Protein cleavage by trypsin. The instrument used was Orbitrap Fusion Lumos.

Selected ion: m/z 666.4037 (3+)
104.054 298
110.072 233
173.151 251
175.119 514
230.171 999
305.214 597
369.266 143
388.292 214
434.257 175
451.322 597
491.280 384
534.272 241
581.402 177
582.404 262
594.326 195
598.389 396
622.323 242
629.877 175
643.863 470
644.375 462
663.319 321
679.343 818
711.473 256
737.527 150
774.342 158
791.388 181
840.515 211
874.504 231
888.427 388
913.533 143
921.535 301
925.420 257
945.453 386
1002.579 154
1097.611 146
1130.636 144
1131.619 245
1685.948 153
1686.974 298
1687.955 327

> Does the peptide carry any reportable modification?
Yes. Modification list: a TMTpro tag on the N-terminus, a TMTpro tag on K1 and a TMTpro tag on K8.

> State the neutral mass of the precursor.
Computed: 1996.189 Da. Method: (m/z − 1.00728) × 3.

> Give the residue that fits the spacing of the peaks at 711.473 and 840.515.
Observed 129.042, residue mass 129.043, matched to glutamate (E).

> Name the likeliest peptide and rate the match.
[TMTpro]-K[TMTpro]YEQELFK[TMTpro]
Conf.: 99%
Close rivals: n/a

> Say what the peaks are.
- y(1), 451.322
- y(2), 598.389
- y(3), 711.473
- y(4), 840.515
- y(6), 1097.611
- b(1), 737.527
- b(1)²⁺, 369.266
- b(5)²⁺, 643.863
- y(7)-NH3²⁺, 622.323
- intact tag, 305.214